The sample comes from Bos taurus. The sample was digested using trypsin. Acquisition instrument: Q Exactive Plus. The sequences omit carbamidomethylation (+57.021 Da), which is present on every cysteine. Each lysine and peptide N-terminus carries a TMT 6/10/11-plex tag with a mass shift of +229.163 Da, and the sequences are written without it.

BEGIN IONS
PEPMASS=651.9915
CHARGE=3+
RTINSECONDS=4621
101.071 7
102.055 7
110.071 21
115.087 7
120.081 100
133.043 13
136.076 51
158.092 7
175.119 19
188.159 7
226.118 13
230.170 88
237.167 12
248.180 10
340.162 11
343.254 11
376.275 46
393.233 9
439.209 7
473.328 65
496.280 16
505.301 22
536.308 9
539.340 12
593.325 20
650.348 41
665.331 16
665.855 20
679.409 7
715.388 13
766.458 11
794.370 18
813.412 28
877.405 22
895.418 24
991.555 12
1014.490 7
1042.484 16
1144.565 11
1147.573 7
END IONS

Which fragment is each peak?
376.275  y1 +K
536.308  y2 +C
593.325  y3 +G
650.348  y4 +G
813.412  y5 +Y
505.301  b3 +AGF
665.331  b4 +C
794.370  b5 +E
895.418  b6 +T
1042.484  b7 +F
877.405  b6-18
1014.490  a7
102.055  E immonium
120.081  F immonium
133.043  C(cam) immonium
136.076  Y immonium
230.170  whole tag

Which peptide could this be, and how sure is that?
AGFCETFVYGGCK [confident]

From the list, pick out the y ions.
y1, y2, y3, y4 and y5.

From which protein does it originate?
Spleen trypsin inhibitor I (P04815), residues 62 to 74 (shared; other genes: 1).

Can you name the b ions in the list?
b3, b4, b5, b6 and b7.

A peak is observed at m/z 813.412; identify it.
m/z 813.412, ion y5, the last 5 residues (YGGCK), charge 1+.